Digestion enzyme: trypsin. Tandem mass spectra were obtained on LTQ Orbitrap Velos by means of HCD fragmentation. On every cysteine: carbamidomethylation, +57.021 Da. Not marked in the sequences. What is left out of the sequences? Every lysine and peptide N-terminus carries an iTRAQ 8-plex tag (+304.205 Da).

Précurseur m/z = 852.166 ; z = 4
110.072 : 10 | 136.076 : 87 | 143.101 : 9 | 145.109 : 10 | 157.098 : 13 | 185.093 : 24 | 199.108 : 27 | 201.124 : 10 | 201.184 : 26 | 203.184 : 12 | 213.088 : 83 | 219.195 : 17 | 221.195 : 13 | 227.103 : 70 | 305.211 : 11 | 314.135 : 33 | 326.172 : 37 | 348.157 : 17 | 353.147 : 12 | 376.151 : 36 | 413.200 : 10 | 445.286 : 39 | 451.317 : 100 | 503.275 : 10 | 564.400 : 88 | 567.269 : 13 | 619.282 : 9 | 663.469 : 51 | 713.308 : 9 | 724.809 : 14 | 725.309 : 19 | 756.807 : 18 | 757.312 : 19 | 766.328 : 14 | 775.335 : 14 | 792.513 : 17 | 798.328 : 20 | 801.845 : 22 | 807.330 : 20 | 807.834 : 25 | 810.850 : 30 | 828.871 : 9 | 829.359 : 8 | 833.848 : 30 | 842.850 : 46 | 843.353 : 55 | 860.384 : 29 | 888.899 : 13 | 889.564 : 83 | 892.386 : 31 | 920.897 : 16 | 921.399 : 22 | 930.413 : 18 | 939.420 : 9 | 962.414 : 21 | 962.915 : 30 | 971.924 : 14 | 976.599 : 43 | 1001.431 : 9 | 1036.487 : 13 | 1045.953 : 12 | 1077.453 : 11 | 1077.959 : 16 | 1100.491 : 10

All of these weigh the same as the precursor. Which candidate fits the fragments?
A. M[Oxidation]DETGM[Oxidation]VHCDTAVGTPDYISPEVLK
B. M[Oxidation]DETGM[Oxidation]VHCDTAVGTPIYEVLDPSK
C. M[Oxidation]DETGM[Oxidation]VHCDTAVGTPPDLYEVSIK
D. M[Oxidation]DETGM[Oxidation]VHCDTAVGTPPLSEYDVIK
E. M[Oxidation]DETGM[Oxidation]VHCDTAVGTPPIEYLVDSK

Answer: A, M[Oxidation]DETGM[Oxidation]VHCDTAVGTPDYISPEVLK. Matched b and y ions: 17 for A, 10 for B, 11 for C, 12 for D and 10 for E.

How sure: high
Annotation:
110.072 → immonium H
136.076 → immonium Y
157.098 → int. VG
185.093 → int. SP
199.108 → int. TP
201.124 → int. IS
213.088 → int. PD
227.103 → int. PE
305.211 → cleaved tag
314.135 → int. TPD
326.172 → int. PEV
376.151 → int. PDY
413.200 → int. SPEV
445.286 → y(5)++
451.317 → y(1)
503.275 → b(2)-CH4SO
564.400 → y(2)
567.269 → b(2)
619.282 → b(8)++
663.469 → y(3)
756.807 → b(10)++
757.312 → b(10)++ isotope
792.513 → y(4)
798.328 → b(11)-H2O++
807.330 → b(11)++
807.834 → b(11)++ isotope
833.848 → b(12)-H2O++
842.850 → b(12)++
843.353 → b(12)++ isotope
889.564 → y(5)
892.386 → b(13)++
920.897 → b(14)++
921.399 → b(14)++ isotope
962.414 → b(15)-H2O++
962.915 → b(15)-H2O++ isotope
976.599 → y(6)
1001.431 → b(6)
1036.487 → b(7)-CH4SO
1077.453 → b(17)++
1077.959 → b(17)++ isotope
1100.491 → b(7)